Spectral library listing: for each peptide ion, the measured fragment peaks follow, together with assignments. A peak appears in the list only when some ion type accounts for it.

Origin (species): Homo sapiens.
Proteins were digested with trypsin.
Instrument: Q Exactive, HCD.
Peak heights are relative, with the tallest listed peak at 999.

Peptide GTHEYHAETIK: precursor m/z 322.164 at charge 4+
102.057: 368 "immonium E"; 110.073: 640 "immonium H"
129.104: 999 "y1-H2O"; 130.088: 906 "y1-NH3"
131.085: 68 "a2"; 136.077: 96 "immonium Y"
147.115: 973 "y1"; 159.079: 67 "b2"
260.201: 300 "y2"; 349.698: 119 "y6 2+"
354.155: 94 "b6-H2O 2+"; 361.251: 96 "y3"
363.158: 155 "b6 2+"; 368.164: 68 "int(THE)"
376.526: 192 "y9 3+"; 376.861: 207 "y9 3+ isotope"
389.671: 69 "b7-H2O 2+"; 398.676: 102 "b7 2+"
410.210: 268 "y10 3+"; 454.197: 94 "b8-H2O 2+"
463.199: 176 "b8 2+"; 472.287: 103 "y4-H2O"
486.750: 113 "y8-H2O 2+"; 490.287: 73 "y4"
504.720: 68 "b9-H2O 2+"; 561.333: 119 "y5"
P(correct): 99%

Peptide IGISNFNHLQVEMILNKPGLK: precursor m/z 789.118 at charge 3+
171.116: 371 "b2"; 414.279: 814 "y4"
507.305: 208 "y9 2+"; 542.373: 197 "y5"
612.339: 254 "b11 2+"; 656.415: 413 "y6"
676.859: 422 "b12 2+"; 769.503: 804 "y7"
783.429: 221 "p-NH3 3+"; 810.472: 170 "y14 2+"
867.479: 290 "y15 2+"; 882.576: 403 "y8"
978.520: 274 "b9-H2O"; 996.515: 275 "b9"
998.046: 316 "y17 2+"; 1013.613: 499 "y9"
1032.543: 332 "y18-H2O 2+"; 1041.543: 999 "y18 2+"
1124.597: 223 "b10"; 1126.602: 650 "y20 2+"
1142.675: 475 "y10"; 1223.666: 240 "b11"
1352.702: 344 "b12"; 1369.772: 204 "y12"
P(correct): 99%

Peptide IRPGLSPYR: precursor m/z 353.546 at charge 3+
86.097: 682 "immonium L/I"; 112.088: 53 "immonium R-NH3"
127.087: 20 "b2-NH3 2+"; 136.077: 52 "immonium Y"
155.083: 68 "int(PG)"; 158.094: 43 "y1-NH3"
175.121: 369 "y1"; 183.114: 14 "int(LS-H2O)"
201.124: 23 "int(LS)"; 212.639: 15 "b4 2+"
218.124: 531 "y3 2+"; 233.132: 91 "int(PY-CO)"
253.169: 341 "b2-NH3"; 258.147: 16 "int(GLS)"
261.127: 36 "int(PY)"; 261.640: 89 "y4 2+"
268.168: 26 "int(PGL)"; 269.181: 44 "b5 2+"
270.195: 198 "b2"; 303.694: 14 "b6-H2O 2+"
312.698: 64 "b6 2+"; 321.158: 68 "y2-NH3"
338.185: 327 "y2"; 347.543: 77 "p-H2O 3+"
355.200: 31 "int(PGLS)"; 386.215: 31 "y7-H2O 2+"
407.244: 15 "b4-NH3"; 417.231: 41 "y3-H2O"
418.215: 95 "y3-NH3"; 424.272: 467 "b4"
435.240: 999 "y3"; 464.266: 57 "y8-H2O 2+"
473.271: 58 "y8 2+"; 504.261: 18 "y4-H2O"
509.362: 374 "a5"; 522.274: 270 "y4"
537.357: 518 "b5"; 596.398: 76 "a6"
606.374: 35 "b6-H2O"; 624.387: 72 "b6"
692.381: 24 "y6"
P(correct): 99%

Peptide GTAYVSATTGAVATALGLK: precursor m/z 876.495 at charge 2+
129.104: 284 "y1-H2O"; 130.088: 130 "y1-NH3"
136.077: 604 "immonium Y"; 147.116: 294 "y1"
212.104: 324 "b3-H2O"; 228.139: 114 "int(GAV)"
230.117: 173 "b3"; 260.202: 103 "y2"
317.226: 121 "y3"; 365.190: 280 "a4"
393.185: 207 "b4"; 474.247: 103 "b5-H2O"
501.335: 104 "y5"; 602.395: 113 "y6"
673.436: 179 "y7"; 867.955: 134 "p-NH3 2+"
900.560: 469 "y10"; 1001.603: 298 "y11"
1102.662: 495 "y12"; 1173.667: 353 "y13"
1242.710: 135 "y14-H2O"; 1260.728: 999 "y14"
1359.801: 285 "y15"
P(correct): 99%

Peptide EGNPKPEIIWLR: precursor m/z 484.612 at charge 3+
102.056: 202 "a1"; 159.093: 121 "immonium W"
169.064: 82 "b2-H2O"; 175.121: 409 "y1"
187.074: 57 "b2"; 229.130: 127 "y3-NH3 2+"
271.179: 77 "y2-NH3"; 273.123: 76 "a3"
283.104: 180 "b3-H2O"; 288.208: 276 "y2"
294.190: 64 "y4 2+"; 340.191: 89 "int(PEI)"
368.167: 69 "b7-NH3 2+"; 452.255: 103 "int(PKPE)"
457.260: 72 "y3-NH3"; 463.785: 71 "y7 2+"
474.288: 999 "y3"; 508.249: 102 "b5-H2O"
565.342: 104 "int(PKPEI)"; 587.379: 452 "y4"
633.360: 127 "y10 2+"; 700.452: 130 "y5"
734.354: 371 "b7-H2O"; 752.370: 105 "b7"
829.486: 71 "y6"; 847.440: 171 "b8-H2O"
865.435: 82 "b8"; 926.548: 396 "y7"
P(correct): 99%

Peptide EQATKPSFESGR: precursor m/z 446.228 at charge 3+
102.056: 322 "a1"; 112.087: 39 "immonium R-NH3"
120.082: 354 "immonium F"; 158.095: 51 "y1-NH3"
175.121: 205 "y1"; 215.611: 35 "y4-H2O 2+"
232.143: 55 "y2"; 240.100: 419 "b2-H2O"
258.108: 37 "b2"; 311.139: 49 "b3-H2O"
319.176: 344 "y3"; 390.192: 173 "y7 2+"
412.185: 57 "b4-H2O"; 430.210: 50 "y4-H2O"
448.221: 305 "y4"; 454.239: 193 "y8 2+"
504.760: 42 "y9 2+"; 540.286: 195 "y10 2+"
595.290: 121 "y5"; 595.801: 102 "y11-NH3 2+"
664.313: 52 "y6-H2O"; 682.318: 109 "y6"
761.372: 77 "y7-H2O"; 779.378: 999 "y7"
907.476: 51 "y8"
P(correct): 99%